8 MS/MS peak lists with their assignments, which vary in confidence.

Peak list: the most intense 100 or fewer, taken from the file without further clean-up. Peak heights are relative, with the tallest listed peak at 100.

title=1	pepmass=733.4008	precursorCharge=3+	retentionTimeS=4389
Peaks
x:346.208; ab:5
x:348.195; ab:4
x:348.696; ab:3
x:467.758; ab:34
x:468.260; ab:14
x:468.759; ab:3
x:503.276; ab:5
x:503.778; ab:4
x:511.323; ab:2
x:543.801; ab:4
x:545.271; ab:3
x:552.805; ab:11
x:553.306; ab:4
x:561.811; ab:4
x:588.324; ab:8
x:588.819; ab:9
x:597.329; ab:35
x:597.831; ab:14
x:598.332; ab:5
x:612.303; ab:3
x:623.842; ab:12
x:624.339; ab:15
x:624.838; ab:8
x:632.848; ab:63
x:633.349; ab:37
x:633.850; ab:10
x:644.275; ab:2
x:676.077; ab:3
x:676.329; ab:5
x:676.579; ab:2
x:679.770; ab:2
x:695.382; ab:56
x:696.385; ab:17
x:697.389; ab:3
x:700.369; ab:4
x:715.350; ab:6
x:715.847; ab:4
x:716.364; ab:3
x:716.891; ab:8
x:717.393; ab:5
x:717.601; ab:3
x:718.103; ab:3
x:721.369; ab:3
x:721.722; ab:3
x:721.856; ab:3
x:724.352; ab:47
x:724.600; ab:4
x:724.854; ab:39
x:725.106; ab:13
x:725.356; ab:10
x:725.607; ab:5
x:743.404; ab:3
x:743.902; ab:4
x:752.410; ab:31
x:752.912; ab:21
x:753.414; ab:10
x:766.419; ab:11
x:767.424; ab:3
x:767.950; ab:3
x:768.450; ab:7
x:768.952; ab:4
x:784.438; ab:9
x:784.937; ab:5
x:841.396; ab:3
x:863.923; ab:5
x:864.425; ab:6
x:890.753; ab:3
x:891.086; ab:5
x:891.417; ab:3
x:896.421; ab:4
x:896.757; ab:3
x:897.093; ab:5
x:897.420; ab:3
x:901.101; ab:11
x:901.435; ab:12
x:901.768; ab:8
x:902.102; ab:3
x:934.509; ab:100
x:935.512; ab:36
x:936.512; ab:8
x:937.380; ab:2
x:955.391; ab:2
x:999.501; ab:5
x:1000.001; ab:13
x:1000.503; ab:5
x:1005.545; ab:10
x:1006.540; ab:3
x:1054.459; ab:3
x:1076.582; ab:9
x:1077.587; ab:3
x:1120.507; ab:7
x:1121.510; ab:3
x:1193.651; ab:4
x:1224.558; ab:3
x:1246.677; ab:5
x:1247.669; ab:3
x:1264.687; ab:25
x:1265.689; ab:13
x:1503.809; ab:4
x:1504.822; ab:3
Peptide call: QPPASVATLASVAAPAAPPASAPR
Confidence: 90%
Not ruled out: none
Share of listed intensity explained: 38% | From protein: Splicing factor, arginine/serine-rich 19 (Scaf1, Q5U4C3) | Organism: Mus musculus | Neutral mass: 2197.181 Da
Identified fragments: 348.20 is y7++ | 348.70 is y7++ isotope | 467.76 is y10++ | 468.26 is y10++ isotope | 468.76 is y10++ 2nd isotope | 503.28 is y11++ | 503.78 is y11++ isotope | 588.32 is y13++ | 695.38 is y7 | 696.39 is y7 isotope | 697.39 is y7 2nd isotope | 766.42 is y8 | 767.42 is y8 isotope | 934.51 is y10 | 935.51 is y10 isotope | 936.51 is y10 2nd isotope | 1005.55 is y11 | 1006.54 is y11 isotope | 1076.58 is y12 | 1077.59 is y12 isotope | 1193.65 is b13 | 1246.68 is b14-H2O | 1264.69 is b14 | 1265.69 is b14 isotope | 1503.81 is b17 | 1504.82 is b17 isotope

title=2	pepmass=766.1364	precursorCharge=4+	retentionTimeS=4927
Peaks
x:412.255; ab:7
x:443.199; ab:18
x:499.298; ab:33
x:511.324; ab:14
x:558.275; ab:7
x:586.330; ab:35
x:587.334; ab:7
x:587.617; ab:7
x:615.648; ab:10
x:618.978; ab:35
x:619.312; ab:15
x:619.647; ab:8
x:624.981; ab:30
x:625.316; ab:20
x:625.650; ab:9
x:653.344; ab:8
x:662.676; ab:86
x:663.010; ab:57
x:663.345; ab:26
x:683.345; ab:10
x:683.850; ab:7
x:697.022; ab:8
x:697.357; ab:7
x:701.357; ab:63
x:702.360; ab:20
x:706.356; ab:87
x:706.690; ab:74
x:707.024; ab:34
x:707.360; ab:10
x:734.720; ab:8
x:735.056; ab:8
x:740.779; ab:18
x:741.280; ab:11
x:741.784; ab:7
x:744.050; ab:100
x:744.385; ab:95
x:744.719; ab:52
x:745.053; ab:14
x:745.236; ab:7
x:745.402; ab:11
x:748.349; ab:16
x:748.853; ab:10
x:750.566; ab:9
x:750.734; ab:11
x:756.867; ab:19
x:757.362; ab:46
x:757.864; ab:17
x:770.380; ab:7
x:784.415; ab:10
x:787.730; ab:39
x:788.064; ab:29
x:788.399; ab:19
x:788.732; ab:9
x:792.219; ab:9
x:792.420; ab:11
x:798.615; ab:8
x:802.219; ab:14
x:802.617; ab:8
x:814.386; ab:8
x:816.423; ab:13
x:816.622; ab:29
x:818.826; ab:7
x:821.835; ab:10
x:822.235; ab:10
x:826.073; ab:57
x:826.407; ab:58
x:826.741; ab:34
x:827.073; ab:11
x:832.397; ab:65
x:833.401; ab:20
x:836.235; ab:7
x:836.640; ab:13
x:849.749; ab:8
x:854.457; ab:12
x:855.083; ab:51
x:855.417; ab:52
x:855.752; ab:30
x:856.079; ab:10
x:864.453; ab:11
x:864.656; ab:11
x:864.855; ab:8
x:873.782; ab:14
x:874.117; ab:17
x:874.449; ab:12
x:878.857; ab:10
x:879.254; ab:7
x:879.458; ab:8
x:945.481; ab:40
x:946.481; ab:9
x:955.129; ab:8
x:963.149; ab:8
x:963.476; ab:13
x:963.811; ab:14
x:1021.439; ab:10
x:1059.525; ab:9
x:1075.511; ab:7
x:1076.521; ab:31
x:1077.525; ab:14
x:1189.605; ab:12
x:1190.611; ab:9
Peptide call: NGRDPGEVRPDITHQSLLMLMDSPLNR
Confidence: 99%
Not ruled out: none
Share of listed intensity explained: 73% | From protein: Ribosomal RNA small subunit methyltransferase NEP1 (Emg1, O35130) | Organism: Mus musculus | Neutral mass: 3060.516 Da
Identified fragments: 443.20 is b4 | 499.30 is y4 | 558.28 is b15+++ | 586.33 is y5 | 587.33 is y5 isotope | 624.98 is b17+++ | 625.32 is b17+++ isotope | 625.65 is b17+++ 2nd isotope | 662.68 is b18+++ | 663.01 is b18+++ isotope | 663.35 is b18+++ 2nd isotope | 683.35 is y6-H2O | 701.36 is y6 | 702.36 is y6 isotope | 706.36 is b19+++ | 706.69 is b19+++ isotope | 707.02 is b19+++ 2nd isotope | 707.36 is b19+++ 3rd isotope | 744.05 is b20+++ | 744.39 is b20+++ isotope | 744.72 is b20+++ 2nd isotope | 745.05 is b20+++ 3rd isotope | 787.73 is b21+++ | 788.06 is b21+++ isotope | 788.40 is b21+++ 2nd isotope | 788.73 is b21+++ 3rd isotope | 814.39 is y7-H2O | 826.07 is b22+++ | 826.41 is b22+++ isotope | 826.74 is b22+++ 2nd isotope | 827.07 is b22+++ 3rd isotope | 832.40 is y7 | 833.40 is y7 isotope | 855.08 is b23+++ | 855.42 is b23+++ isotope | 855.75 is b23+++ 2nd isotope | 856.08 is b23+++ 3rd isotope | 873.78 is y23+++ | 874.12 is y23+++ isotope | 874.45 is y23+++ 2nd isotope | 945.48 is y8 | 946.48 is y8 isotope | 963.15 is b26+++ | 963.48 is b26+++ isotope | 963.81 is b26+++ 2nd isotope | 1076.52 is y9 | 1077.53 is y9 isotope | 1189.61 is y10 | 1190.61 is y10 isotope

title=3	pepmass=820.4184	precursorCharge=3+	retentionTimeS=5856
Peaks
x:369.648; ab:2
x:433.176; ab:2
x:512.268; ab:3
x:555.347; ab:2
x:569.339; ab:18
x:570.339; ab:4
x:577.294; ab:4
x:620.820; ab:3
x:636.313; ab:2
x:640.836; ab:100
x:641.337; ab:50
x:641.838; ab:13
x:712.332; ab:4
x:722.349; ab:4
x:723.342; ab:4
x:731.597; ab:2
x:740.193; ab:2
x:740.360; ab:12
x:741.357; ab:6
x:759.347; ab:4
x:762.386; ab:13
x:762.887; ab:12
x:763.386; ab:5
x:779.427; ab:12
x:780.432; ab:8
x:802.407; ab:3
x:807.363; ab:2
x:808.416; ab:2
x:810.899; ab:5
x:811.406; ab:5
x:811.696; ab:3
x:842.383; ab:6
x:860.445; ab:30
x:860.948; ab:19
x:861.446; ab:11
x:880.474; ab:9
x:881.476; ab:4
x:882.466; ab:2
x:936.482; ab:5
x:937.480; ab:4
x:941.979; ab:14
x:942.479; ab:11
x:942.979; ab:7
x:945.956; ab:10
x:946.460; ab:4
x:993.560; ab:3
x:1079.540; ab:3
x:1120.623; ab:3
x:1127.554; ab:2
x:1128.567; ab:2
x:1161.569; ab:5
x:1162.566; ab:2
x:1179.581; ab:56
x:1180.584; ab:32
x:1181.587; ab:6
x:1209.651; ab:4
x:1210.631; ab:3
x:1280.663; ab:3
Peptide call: TTVFQYPVGWPPM(+15.99)QELPPSLR
Confidence: 90%
Not ruled out: none
Share of listed intensity explained: 79% | From protein: Zinc finger matrin-type protein 5 (Zmat5, Q9CQR5) | Organism: Mus musculus | Neutral mass: 2458.233 Da
Identified fragments: 569.34 is y5 | 570.34 is y5 isotope | 577.29 is b5 | 640.84 is y11++ | 641.34 is y11++ isotope | 641.84 is y11++ 2nd isotope | 712.33 is PPM(+15.99)QEL internal | 722.35 is b6-H2O | 740.36 is b6 | 741.36 is b6 isotope | 762.39 is y13++ | 762.89 is y13++ isotope | 763.39 is y13++ 2nd isotope | 860.45 is y15++ | 860.95 is y15++ isotope | 861.45 is y15++ 2nd isotope | 936.48 is b8 | 937.48 is b8 isotope | 941.98 is y16++ | 942.48 is y16++ isotope | 942.98 is y16++ 2nd isotope | 1079.54 is y18++ | 1161.57 is b10-H2O | 1162.57 is b10-H2O isotope | 1179.58 is b10 | 1180.58 is b10 isotope | 1181.59 is b10 2nd isotope | 1280.66 is y11

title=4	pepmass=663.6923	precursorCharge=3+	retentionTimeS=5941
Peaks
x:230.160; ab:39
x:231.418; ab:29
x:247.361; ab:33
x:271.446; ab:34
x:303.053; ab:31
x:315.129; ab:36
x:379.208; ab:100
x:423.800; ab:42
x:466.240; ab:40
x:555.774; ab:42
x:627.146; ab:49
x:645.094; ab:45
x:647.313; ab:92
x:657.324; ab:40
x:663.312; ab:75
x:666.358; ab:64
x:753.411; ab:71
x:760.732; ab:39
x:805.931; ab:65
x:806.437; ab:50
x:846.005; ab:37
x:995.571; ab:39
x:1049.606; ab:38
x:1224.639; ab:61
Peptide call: LLAGDEIVAINDVSLSGFR
Confidence: 90%
Not ruled out: none
Share of listed intensity explained: 26% | From protein: Protein Shroom2 (Shroom2, A2ALU4) | Organism: Mus musculus | Neutral mass: 1988.055 Da
Identified fragments: 379.21 is y3 | 466.24 is y4 | 666.36 is y6 | 995.57 is b10 | 1224.64 is b12

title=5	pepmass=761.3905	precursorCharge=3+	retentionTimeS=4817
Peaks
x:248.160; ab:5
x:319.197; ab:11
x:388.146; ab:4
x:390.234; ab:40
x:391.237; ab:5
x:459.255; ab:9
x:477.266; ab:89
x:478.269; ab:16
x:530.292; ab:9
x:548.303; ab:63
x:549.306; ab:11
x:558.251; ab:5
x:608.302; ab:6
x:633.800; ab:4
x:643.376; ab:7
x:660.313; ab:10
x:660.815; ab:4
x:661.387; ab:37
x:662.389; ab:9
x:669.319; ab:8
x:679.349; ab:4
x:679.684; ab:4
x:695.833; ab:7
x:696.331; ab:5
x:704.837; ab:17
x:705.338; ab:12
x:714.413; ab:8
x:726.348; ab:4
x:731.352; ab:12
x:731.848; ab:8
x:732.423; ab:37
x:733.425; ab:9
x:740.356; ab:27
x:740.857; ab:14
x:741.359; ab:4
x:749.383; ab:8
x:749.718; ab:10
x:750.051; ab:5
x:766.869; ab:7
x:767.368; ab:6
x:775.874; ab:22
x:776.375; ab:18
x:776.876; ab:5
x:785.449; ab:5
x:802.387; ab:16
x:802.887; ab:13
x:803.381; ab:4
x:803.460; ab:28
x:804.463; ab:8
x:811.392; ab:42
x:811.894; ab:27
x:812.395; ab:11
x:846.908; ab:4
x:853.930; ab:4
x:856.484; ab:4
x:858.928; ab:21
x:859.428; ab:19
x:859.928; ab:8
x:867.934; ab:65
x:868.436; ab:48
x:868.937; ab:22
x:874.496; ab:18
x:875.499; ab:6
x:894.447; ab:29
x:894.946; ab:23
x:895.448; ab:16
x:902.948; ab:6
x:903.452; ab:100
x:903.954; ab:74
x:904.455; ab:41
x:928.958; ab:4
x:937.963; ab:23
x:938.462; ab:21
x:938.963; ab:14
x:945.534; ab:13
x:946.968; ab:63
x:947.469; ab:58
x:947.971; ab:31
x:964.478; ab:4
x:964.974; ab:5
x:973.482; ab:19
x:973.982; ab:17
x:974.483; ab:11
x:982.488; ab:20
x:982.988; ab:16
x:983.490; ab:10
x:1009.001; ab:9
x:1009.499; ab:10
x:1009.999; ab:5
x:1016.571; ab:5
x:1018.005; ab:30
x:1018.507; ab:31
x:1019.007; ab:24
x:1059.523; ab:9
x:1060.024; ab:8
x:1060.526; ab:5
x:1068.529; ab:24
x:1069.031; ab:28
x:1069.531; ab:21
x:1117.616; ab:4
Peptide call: VEHEISEGNVATAAAAALASAATK
Confidence: 99%
Not ruled out: none
Share of listed intensity explained: 96% | From protein: SWI/SNF complex subunit SMARCC1 (Smarcc1, P97496) | Organism: Mus musculus | Neutral mass: 2281.150 Da
Identified fragments: 248.16 is y2 | 319.20 is y3 | 388.15 is SEGN internal | 390.23 is y4 | 391.24 is y4 isotope | 459.26 is y5-H2O | 477.27 is y5 | 478.27 is y5 isotope | 530.29 is y6-H2O | 548.30 is y6 | 549.31 is y6 isotope | 608.30 is b5 | 633.80 is b12++ | 643.38 is y7-H2O | 660.31 is b13-H2O++ | 660.82 is b13-H2O++ isotope | 661.39 is y7 | 662.39 is y7 isotope | 669.32 is b13++ | 695.83 is b14-H2O++ | 696.33 is b14-H2O++ isotope | 704.84 is b14++ | 705.34 is b14++ isotope | 714.41 is y8-H2O | 731.35 is b15-H2O++ | 731.85 is b15-H2O++ isotope | 732.42 is y8 | 733.43 is y8 isotope | 740.36 is b15++ | 740.86 is b15++ isotope | 741.36 is b15++ 2nd isotope | 766.87 is b16-H2O++ | 767.37 is b16-H2O++ isotope | 775.87 is b16++ | 776.38 is b16++ isotope | 776.88 is b16++ 2nd isotope | 785.45 is y9-H2O | 802.39 is b17-H2O++ | 802.89 is b17-H2O++ isotope | 803.46 is y9 | 804.46 is y9 isotope | 811.39 is b17++ | 811.89 is b17++ isotope | 812.40 is b17++ 2nd isotope | 856.48 is y10-H2O | 858.93 is b18-H2O++ | 859.43 is b18-H2O++ isotope | 859.93 is b18-H2O++ 2nd isotope | 867.93 is b18++ | 868.44 is b18++ isotope | 868.94 is b18++ 2nd isotope | 874.50 is y10 | 875.50 is y10 isotope | 894.45 is b19-H2O++ | 894.95 is b19-H2O++ isotope | 895.45 is b19-H2O++ 2nd isotope | 903.45 is b19++ | 903.95 is b19++ isotope | 904.46 is b19++ 2nd isotope | 937.96 is b20-H2O++ | 938.46 is b20-H2O++ isotope | 938.96 is b20-H2O++ 2nd isotope | 945.53 is y11 | 946.97 is b20++ | 947.47 is b20++ isotope | 947.97 is b20++ 2nd isotope | 973.48 is b21-H2O++ | 973.98 is b21-H2O++ isotope | 974.48 is b21-H2O++ 2nd isotope | 982.49 is b21++ | 982.99 is b21++ isotope | 983.49 is b21++ 2nd isotope | 1009.00 is b22-H2O++ | 1009.50 is b22-H2O++ isotope | 1010.00 is b22-H2O++ 2nd isotope | 1016.57 is y12 | 1018.01 is b22++ | 1018.51 is b22++ isotope | 1019.01 is b22++ 2nd isotope | 1059.52 is b23-H2O++ | 1060.02 is b23-H2O++ isotope | 1060.53 is b23-H2O++ 2nd isotope | 1068.53 is b23++ | 1069.03 is b23++ isotope | 1069.53 is b23++ 2nd isotope | 1117.62 is y13

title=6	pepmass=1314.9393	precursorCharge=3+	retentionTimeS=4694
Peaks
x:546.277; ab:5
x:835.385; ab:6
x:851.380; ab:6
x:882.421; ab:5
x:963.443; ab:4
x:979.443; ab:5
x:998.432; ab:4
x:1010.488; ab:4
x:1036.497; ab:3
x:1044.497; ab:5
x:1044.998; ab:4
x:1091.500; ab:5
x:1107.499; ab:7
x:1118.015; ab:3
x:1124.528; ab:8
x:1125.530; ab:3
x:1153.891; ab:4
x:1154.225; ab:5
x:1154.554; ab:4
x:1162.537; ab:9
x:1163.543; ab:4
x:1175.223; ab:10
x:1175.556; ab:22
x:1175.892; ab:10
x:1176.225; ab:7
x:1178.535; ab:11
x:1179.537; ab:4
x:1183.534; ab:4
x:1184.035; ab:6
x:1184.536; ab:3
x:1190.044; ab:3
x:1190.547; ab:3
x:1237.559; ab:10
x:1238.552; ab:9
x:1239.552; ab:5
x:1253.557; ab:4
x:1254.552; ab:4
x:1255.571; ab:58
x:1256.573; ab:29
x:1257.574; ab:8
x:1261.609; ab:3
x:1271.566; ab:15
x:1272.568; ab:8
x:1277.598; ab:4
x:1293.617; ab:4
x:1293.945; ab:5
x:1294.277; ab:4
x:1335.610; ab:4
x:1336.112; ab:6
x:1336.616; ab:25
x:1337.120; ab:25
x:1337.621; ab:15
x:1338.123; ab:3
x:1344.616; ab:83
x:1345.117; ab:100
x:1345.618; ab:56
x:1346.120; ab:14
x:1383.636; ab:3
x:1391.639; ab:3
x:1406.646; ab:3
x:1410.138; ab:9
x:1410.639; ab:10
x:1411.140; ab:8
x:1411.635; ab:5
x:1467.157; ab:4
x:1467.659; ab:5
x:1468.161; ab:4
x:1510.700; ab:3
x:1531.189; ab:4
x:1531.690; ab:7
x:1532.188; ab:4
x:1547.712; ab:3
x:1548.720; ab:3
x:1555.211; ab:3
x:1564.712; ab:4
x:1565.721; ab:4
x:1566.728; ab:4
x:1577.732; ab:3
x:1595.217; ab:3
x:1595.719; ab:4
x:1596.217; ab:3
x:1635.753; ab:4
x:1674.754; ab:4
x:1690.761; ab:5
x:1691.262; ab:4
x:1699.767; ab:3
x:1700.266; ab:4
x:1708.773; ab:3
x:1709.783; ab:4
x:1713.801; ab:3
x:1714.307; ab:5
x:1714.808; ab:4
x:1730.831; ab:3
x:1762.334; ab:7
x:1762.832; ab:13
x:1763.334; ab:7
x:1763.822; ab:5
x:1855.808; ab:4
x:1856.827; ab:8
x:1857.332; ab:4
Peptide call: VSAPPGSSAQQNMPPQMM(+15.99)GGPIQASAEVAQQGTM(+15.99)WQGR
Confidence: 75%
Not ruled out: VSAPPGSSAQQNMPPQM(+15.99)MGGPIQASAEVAQQGTM(+15.99)WQGR (prob. 25%)
From protein: AT-rich interactive domain-containing protein 1A (Arid1a, A2BH40) | Organism: Mus musculus | Neutral mass: 3941.796 Da
Identified fragments under the best match: 546.28 is y4 | 851.38 is y7 | 882.42 is b10 | 979.44 is y8 | 1010.49 is b11 | 1044.50 is y20++ | 1045.00 is y20++ isotope | 1107.50 is y9 | 1118.02 is y21++ | 1124.53 is b12 | 1125.53 is b12 isotope | 1178.54 is y10 | 1179.54 is y10 isotope | 1183.53 is y22++ | 1184.04 is y22++ isotope | 1184.54 is y22++ 2nd isotope | 1237.56 is b13-H2O | 1238.55 is b13-H2O isotope | 1239.55 is b13-H2O 2nd isotope | 1255.57 is b13 | 1256.57 is b13 isotope | 1257.57 is b13 2nd isotope | 1277.60 is y11 | 1344.62 is y25++ | 1345.12 is y25++ isotope | 1345.62 is y25++ 2nd isotope | 1346.12 is y25++ 3rd isotope | 1406.65 is y12 | 1410.14 is y26++ | 1410.64 is y26++ isotope | 1411.14 is y26++ 2nd isotope | 1411.64 is y26++ 3rd isotope | 1467.16 is y27++ | 1467.66 is y27++ isotope | 1468.16 is y27++ 2nd isotope | 1531.19 is y28++ | 1531.69 is y28++ isotope | 1532.19 is y28++ 2nd isotope | 1564.71 is y14 | 1565.72 is y14 isotope | 1566.73 is y14 2nd isotope | 1577.73 is b16 | 1595.22 is y29++ | 1595.72 is y29++ isotope | 1596.22 is y29++ 2nd isotope | 1635.75 is y15 | 1708.77 is b17 | 1709.78 is b17 isotope | 1855.81 is b18 | 1856.83 is b18 isotope

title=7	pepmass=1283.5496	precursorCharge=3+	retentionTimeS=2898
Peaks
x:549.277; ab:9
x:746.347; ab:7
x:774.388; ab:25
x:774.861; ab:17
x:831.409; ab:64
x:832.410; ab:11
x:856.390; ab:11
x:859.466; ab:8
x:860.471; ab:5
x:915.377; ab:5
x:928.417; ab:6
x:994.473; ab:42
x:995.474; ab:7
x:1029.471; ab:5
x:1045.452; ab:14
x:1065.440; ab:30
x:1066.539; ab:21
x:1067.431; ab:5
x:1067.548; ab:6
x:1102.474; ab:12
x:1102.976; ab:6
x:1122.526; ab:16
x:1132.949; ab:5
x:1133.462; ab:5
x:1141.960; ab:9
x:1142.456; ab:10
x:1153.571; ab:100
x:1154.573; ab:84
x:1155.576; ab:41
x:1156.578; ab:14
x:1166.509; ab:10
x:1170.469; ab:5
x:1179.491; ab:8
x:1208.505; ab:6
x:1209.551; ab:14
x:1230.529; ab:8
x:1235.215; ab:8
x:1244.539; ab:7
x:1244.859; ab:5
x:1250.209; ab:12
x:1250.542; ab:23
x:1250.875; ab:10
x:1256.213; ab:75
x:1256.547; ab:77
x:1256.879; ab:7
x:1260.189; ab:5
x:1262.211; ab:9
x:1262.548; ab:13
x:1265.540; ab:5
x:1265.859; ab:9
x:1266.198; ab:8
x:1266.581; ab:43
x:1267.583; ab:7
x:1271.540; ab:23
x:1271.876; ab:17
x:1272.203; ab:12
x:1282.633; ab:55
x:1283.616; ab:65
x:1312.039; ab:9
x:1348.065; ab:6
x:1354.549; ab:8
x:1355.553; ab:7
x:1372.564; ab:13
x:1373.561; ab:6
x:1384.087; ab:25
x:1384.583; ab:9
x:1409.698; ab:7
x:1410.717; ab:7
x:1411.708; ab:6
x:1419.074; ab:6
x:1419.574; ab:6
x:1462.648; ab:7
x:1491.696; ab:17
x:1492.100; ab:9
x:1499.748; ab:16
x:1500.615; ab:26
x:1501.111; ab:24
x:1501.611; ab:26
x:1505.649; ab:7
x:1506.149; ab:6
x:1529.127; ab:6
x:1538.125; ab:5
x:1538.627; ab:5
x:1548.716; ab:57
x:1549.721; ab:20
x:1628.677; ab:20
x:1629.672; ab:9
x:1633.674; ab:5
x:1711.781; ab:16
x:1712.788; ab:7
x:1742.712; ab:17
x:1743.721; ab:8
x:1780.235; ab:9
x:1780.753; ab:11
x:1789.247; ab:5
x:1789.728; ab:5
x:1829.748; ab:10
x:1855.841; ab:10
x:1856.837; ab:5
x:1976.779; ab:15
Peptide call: QPSGGQM(+15.99)HSGVGSYQQNSM(+15.99)GSYGPQGSQYGPQGGYPR
Confidence: 99%
Not ruled out: none
Share of listed intensity explained: 49% | From protein: AT-rich interactive domain-containing protein 1A (Arid1a, A2BH40) | Organism: Mus musculus | Neutral mass: 3847.627 Da
Identified fragments: 549.28 is y5 | 746.35 is y14++ | 774.39 is y7 | 774.86 is y15++ | 831.41 is y8 | 832.41 is y8 isotope | 856.39 is y16++ | 915.38 is b18-NH3++ | 928.42 is y18++ | 994.47 is y9 | 995.47 is y9 isotope | 1045.45 is y20++ | 1065.44 is b11-NH3 | 1102.47 is y21++ | 1102.98 is y21++ isotope | 1122.53 is y10 | 1141.96 is b22-H2O++ | 1142.46 is b22-H2O++ isotope | 1166.51 is y22++ | 1170.47 is b23-H2O++ | 1179.49 is b23++ | 1208.51 is b13-H2O | 1209.55 is y11 | 1230.53 is y23++ | 1262.21 is parent-CH4SO+++ | 1262.55 is parent-CH4SO+++ isotope | 1266.58 is y12 | 1267.58 is y12 isotope | 1312.04 is b26-NH3++ | 1372.56 is b14-NH3 | 1373.56 is b14-NH3 isotope | 1384.09 is y26++ | 1384.58 is y26++ isotope | 1419.07 is b28-H2O++ | 1419.57 is b28-H2O++ isotope | 1491.70 is y14 | 1500.62 is b15-NH3 | 1501.61 is b15-NH3 isotope | 1505.65 is y29++ | 1506.15 is y29++ isotope | 1529.13 is b30-H2O++ | 1538.13 is b30++ | 1538.63 is b30++ isotope | 1548.72 is y15 | 1549.72 is y15 isotope | 1628.68 is b16-NH3 | 1629.67 is b16-NH3 isotope | 1711.78 is y16 | 1712.79 is y16 isotope | 1742.71 is b17-NH3 | 1743.72 is b17-NH3 isotope | 1780.24 is b35-H2O++ | 1789.25 is b35++ | 1829.75 is b18-NH3 | 1855.84 is y18 | 1856.84 is y18 isotope | 1976.78 is b19-NH3

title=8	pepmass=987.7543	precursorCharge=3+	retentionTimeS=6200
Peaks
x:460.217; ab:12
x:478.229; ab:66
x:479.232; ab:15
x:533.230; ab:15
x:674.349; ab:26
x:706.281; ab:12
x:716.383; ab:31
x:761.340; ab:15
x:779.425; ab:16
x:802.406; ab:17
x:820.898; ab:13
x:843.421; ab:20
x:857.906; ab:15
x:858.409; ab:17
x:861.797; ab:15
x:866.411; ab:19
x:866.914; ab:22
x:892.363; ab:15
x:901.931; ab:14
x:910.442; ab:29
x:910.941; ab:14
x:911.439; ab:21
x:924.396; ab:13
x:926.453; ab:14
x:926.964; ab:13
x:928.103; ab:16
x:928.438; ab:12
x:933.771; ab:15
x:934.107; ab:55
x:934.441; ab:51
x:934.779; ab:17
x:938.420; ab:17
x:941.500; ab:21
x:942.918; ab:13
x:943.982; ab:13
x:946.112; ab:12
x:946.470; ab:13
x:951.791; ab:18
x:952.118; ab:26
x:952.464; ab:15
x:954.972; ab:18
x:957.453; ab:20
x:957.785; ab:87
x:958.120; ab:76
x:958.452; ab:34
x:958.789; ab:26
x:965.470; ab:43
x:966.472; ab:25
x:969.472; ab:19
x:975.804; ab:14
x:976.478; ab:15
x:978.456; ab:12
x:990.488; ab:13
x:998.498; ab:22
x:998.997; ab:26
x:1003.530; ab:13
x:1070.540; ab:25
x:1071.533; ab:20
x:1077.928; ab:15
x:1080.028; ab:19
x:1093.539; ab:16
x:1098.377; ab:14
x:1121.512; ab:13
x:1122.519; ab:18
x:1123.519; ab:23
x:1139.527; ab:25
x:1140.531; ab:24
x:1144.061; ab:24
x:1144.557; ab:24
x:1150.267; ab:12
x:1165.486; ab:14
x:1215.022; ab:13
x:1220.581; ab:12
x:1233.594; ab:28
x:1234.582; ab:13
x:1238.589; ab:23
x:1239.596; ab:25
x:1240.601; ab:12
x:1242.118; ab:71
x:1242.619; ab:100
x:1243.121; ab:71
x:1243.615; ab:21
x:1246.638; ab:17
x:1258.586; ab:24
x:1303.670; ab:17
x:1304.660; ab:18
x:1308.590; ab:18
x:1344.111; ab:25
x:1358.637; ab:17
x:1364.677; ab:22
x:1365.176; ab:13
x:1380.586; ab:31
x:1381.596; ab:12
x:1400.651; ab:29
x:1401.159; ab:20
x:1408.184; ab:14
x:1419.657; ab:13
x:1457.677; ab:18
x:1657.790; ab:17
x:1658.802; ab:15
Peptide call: WILDTDVFNEWMNEEDYEVDENR
Confidence: 90%
Not ruled out: none
Share of listed intensity explained: 4% | From protein: SWI/SNF complex subunit SMARCC1 (Smarcc1, P97496) | Organism: Mus musculus | Neutral mass: 2960.241 Da
Identified fragments: 533.23 is y4 | 706.28 is y11++ | 761.34 is y6 | 843.42 is b7 | 924.40 is y7 | 1419.66 is b11

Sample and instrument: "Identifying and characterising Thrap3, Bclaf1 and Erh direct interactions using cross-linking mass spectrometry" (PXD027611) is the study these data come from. The material is from Mus musculus. Digestion enzyme: trypsin. The instrument in this experiment was Orbitrap Fusion Lumos; ions were fragmented by CID.